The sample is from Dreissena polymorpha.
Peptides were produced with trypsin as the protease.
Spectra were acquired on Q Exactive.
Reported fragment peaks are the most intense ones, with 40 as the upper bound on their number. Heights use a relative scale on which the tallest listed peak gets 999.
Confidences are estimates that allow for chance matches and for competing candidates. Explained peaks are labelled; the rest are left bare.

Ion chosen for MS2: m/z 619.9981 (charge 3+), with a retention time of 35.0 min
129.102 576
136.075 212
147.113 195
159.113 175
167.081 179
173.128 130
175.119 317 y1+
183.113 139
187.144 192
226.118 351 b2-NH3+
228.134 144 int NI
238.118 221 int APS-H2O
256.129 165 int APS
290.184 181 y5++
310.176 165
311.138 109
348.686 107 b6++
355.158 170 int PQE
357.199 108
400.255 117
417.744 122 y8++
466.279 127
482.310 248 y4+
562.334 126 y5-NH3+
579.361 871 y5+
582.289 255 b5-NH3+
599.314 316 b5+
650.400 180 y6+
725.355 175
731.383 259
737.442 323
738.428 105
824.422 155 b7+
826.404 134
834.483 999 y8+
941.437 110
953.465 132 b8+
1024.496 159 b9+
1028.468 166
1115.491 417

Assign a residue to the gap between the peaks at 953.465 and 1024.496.
It works out to 71.031, which fits alanine (A) (residue mass 71.037).

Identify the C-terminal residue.
R (arginine).

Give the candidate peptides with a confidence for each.
KNIENPQEAPSAPPPIR (very high)

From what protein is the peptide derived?
WH1 domain-containing protein (DPMN_088848, A0A9D4KVA4), residues 317 to 333.